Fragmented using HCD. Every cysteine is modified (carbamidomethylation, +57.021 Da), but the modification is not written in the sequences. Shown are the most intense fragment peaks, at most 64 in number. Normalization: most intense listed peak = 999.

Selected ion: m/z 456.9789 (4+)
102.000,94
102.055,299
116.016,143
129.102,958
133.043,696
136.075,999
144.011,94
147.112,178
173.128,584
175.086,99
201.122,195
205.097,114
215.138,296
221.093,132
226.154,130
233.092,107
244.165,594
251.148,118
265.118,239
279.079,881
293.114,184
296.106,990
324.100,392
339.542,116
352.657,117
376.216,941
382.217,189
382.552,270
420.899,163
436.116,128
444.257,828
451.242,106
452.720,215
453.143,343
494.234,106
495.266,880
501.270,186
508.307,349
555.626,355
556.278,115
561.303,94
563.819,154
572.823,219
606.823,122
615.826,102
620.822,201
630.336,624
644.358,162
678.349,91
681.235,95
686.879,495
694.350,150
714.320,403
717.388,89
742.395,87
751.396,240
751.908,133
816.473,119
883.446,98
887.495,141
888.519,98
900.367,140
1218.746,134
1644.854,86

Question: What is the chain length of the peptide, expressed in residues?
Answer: It has 15 residues.

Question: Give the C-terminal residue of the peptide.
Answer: That is lysine (K).

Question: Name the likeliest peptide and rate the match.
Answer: CYELDEKAVRPGYPK, near certain

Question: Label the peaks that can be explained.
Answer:
102.055: Imm-E
129.102: y1-H2O
133.043: a1
136.075: Imm-Y
147.112: y1
221.093: internal GY
226.154: y2-H2O
244.165: y2
265.118: internal YE-CO
293.114: internal YE
296.106: a2
324.100: b2
382.217: y10^3+
382.552: y10^3+ isotope
444.257: y8^2+
452.720: precursor-NH3^4+
453.143: b3
501.270: y13^3+
508.307: y9^2+
555.626: y14^3+
561.303: y5
563.819: y10-H2O^2+
572.823: y10^2+
630.336: y11^2+
686.879: y12^2+
742.395: y13-H2O^2+
751.396: y13^2+
816.473: y7
887.495: y8